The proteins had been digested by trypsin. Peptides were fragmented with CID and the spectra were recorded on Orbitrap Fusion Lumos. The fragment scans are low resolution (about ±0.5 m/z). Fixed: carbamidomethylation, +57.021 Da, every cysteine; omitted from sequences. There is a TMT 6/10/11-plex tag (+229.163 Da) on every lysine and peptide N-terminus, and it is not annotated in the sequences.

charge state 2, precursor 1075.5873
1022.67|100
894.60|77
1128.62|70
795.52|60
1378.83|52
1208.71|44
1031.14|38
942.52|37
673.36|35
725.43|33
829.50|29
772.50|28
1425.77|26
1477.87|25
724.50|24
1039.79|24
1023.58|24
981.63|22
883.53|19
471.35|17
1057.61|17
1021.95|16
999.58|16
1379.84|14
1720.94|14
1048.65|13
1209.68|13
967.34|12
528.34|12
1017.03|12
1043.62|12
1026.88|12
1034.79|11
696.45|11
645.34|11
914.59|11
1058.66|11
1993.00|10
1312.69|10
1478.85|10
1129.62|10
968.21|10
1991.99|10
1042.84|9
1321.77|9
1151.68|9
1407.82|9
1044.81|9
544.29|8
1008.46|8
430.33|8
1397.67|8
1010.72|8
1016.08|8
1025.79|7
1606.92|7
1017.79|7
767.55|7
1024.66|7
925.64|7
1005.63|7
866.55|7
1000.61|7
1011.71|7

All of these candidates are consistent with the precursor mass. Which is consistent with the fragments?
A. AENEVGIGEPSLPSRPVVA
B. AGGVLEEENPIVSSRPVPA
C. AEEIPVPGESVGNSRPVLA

A fits best. The b and y ions that match come to 23 for A, 4 for B and 9 for C.

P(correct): 99%
Identified fragments: y7 (725.43) | y10 +PSL (1022.67) | y11 +E (1151.68) | y12 +G (1208.71) | y13 +I (1321.77) | y14 +G (1378.83) | y15 +V (1477.87) | y16 +E (1606.92) | y17 +N (1720.94) | b2 +AE (430.33) | b3 +N (544.29) | b4 +E (673.36) | b5 +V (772.50) | b6 +G (829.50) | b7 +I (942.52) | b8 +G (999.58) | b9 +E (1128.62) | b11 +PS (1312.69) | b12 +L (1425.77) | b15²⁺ +PSR (883.53) | b18²⁺ +PVV (1031.14) | y10-NH3 (1005.63) | b12-H2O (1407.82) | a4 (645.34) | a7 (914.59) | a12 (1397.67) | b8-H2O or b17²⁺ (981.63) | b8 M+1 (1000.61) | y10 M+1 (1023.58) | b9 M+1 (1129.62) | y12 M+1 (1209.68) | y14 M+1 (1379.84) | y15 M+1 (1478.85)